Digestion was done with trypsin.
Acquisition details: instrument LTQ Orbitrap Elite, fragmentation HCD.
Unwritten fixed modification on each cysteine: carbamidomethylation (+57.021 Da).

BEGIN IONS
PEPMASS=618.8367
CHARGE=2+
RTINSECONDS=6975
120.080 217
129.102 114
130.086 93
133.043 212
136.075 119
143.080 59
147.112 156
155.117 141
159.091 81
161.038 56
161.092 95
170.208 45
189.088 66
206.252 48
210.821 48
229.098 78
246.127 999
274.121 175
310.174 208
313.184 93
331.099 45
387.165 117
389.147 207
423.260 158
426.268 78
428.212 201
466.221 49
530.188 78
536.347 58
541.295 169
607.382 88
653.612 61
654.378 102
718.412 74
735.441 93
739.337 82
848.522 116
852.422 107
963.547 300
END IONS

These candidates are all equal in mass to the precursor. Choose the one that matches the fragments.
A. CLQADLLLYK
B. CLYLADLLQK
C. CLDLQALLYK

The answer is C. Matched ions (b and y): 6 for A, 3 for B and 10 for C.

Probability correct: 0.99
Fragment ions: 129.102 [y1-H2O], 130.086 [y1-NH3], 133.043 [a1], 136.075 [immonium Y], 147.112 [y1], 246.127 [a2], 274.121 [b2], 310.174 [y2], 313.184 [int. LQA], 389.147 [b3], 423.260 [y3], 426.268 [int. LQAL], 428.212 [int. DLQA], 536.347 [y4], 607.382 [y5], 718.412 [y6-NH3], 735.441 [y6], 848.522 [y7], 963.547 [y8]